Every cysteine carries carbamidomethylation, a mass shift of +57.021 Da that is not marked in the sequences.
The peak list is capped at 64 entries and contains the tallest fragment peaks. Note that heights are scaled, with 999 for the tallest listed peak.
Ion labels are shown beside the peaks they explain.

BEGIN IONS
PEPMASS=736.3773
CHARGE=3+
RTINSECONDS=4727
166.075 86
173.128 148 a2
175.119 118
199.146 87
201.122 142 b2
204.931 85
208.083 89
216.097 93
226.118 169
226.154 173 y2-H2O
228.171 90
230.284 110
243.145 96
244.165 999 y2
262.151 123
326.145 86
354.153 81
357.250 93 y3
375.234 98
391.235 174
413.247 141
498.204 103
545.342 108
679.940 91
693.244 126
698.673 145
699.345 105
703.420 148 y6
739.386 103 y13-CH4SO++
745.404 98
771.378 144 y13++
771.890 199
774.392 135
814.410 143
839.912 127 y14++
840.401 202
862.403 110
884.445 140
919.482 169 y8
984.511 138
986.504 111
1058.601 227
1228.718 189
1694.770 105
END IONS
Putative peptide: LSQSLHAFKEM(ox)TDAFQLPK (confidence 0.90)
Mods: oxidation on M11
Molecular formula: C99H155N25O30S
Calculated monoisotopic mass: 2206.1092 Da
Explained intensity: 35%
Backbone bonds with an ion: 7 of 18
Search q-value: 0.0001
Protein match: Oligoendopeptidase F (BATR1942_14395, A0ABN3ZHZ2)
Protein positions: 32-50
Measured neutral mass: 2206.110 Da
Residues the ladder does not order: L1-S2, Q3-L5, A7-M11, T12-D13, A14-Q16, P18-K19

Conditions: Species: Bacillus atrophaeus ATCC 9372. Experimental condition: strain: ATCC 9372; material: spores; extract: SDS-PAGE single band, trypsin digest. The enzyme used for digestion was trypsin. What were the spectra measured on? Q Exactive HF.